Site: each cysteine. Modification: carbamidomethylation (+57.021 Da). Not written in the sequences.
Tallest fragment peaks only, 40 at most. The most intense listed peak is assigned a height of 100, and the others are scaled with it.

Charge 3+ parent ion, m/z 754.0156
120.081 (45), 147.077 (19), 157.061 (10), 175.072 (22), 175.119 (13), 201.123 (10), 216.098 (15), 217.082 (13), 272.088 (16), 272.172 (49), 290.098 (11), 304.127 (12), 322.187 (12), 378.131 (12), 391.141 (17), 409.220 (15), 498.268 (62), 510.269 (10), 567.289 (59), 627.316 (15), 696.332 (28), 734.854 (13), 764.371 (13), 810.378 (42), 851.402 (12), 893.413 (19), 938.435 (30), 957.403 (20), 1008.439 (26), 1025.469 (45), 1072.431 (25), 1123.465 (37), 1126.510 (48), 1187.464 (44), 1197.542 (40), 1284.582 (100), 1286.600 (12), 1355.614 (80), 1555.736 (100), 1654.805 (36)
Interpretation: SSDTSQVSLASATSSSHEPEPR [0.99]
Elemental formula: C90H146N28O40; Calculated mass: 2259.0251 Da; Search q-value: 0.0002; Source protein: Ecotropic viral integration site 5 ortholog isoform X1 (LOC113495583, A0A7E5VPF0); Protein positions: 80-101; Taxon: Trichoplusia ni; Neutral mass: 2259.025 Da; Order not shown by the fragments: S5-Q6, P19-E20
Assignments:
147.077	a2
157.061	b2-18
175.072	b2
175.119	y1
201.123	internal-SL
216.098	internal-SQ
217.082	internal-DT
272.088	b3-18
272.172	y2
290.098	b3
391.141	b4
498.268	y4
627.316	y5
734.854	y14(2+)
764.371	y6
851.402	y7
938.435	y8
1008.439	y9-17
1025.469	y9
1126.510	y10
1197.542	y11
1284.582	y12
1355.614	y13
1555.736	y15
1654.805	y16

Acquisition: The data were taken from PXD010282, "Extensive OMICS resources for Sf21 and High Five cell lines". Organisms in this study: Spodoptera frugiperda and Trichoplusia ni. The protease here was trypsin. The software merged each recognised isotope cluster into one peak at charge 1.